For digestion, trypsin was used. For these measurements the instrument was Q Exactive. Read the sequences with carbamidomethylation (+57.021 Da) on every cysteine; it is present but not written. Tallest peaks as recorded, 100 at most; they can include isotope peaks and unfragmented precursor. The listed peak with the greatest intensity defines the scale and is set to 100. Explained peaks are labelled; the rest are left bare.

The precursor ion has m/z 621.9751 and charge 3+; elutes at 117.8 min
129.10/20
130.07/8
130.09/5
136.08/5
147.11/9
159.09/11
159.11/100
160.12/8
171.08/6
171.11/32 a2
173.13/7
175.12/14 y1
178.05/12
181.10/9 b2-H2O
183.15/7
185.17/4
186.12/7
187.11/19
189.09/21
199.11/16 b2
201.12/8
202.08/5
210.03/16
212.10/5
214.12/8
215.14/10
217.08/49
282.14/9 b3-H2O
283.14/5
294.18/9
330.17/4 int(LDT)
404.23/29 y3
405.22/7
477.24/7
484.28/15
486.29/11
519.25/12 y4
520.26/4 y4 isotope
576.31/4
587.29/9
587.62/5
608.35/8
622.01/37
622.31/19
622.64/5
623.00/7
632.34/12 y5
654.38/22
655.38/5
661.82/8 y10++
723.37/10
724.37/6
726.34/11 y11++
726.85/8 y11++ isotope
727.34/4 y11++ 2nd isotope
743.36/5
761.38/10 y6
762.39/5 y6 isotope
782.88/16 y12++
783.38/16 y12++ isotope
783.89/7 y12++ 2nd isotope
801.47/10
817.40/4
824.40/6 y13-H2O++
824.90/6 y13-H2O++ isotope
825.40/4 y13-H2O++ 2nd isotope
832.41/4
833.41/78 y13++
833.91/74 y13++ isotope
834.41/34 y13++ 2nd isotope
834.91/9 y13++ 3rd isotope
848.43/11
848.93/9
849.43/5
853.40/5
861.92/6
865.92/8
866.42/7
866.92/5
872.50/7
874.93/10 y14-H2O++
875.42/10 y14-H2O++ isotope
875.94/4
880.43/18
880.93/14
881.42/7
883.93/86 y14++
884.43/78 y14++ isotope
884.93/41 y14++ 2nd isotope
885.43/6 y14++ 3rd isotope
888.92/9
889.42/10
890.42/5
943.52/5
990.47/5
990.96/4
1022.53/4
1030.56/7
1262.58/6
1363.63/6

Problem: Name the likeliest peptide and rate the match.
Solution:
  PTTIEREFEELDTQR [0.99]

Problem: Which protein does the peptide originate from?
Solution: Tyrosine-protein phosphatase non-receptor type 2 (PTPN2, P17706, Homo sapiens), residues 2 to 16.

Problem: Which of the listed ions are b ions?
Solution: b2.

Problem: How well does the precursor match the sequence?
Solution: m/z calculated: 621.9743. Resulting error: +1.3 ppm.

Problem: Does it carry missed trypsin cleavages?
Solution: n = 1; after R6.